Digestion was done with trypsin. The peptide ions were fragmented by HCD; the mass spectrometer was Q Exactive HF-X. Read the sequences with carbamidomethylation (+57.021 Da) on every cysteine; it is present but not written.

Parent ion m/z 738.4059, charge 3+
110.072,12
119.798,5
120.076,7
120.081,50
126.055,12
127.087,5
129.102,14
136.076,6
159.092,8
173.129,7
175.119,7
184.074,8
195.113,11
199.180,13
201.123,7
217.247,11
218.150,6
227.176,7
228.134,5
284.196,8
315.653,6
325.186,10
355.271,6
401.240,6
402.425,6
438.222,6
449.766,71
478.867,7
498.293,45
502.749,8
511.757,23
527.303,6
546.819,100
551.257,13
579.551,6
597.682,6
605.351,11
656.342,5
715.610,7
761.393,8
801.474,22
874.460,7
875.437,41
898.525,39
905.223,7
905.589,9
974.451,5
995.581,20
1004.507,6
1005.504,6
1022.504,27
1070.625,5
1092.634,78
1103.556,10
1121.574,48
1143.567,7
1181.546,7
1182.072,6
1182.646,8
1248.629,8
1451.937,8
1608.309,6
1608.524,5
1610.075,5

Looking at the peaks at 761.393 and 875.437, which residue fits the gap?
A difference of 114.044 is observed; it matches asparagine (N), residue mass 114.043.

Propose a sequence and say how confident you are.
HTQPSPLNFVPPPPVPVHPR
Conf.: very high, 99%

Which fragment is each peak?
- immonium H, 110.07
- immonium F, 120.08
- y1, 175.12
- PP internal, 195.11
- LN internal, 228.13
- b6-H2O++, 315.65
- PLN internal, 325.19
- y7++, 401.24
- b8++, 438.22
- y8++, 449.77
- y9++, 498.29
- b9-H2O++, 502.75
- b9++, 511.76
- y10++, 546.82
- b5, 551.26
- y5, 605.35
- PSPLNF internal, 656.34
- b7, 761.39
- y7, 801.47
- b8, 875.44
- y8, 898.53
- y9, 995.58
- b9, 1022.50
- y10, 1092.63
- b10-H2O, 1103.56
- b10, 1121.57

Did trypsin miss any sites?
None were missed.

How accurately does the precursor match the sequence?
m/z calculated: 738.4041. Resulting error: +2.4 ppm.

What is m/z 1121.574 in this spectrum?
It is b10 at m/z 1121.574: the first 10 residues (HTQPSPLNFV), charge 1+.

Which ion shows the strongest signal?
m/z 546.819 is due to y10++, that is, the last 10 residues (PPPPVPVHPR), charge 2+.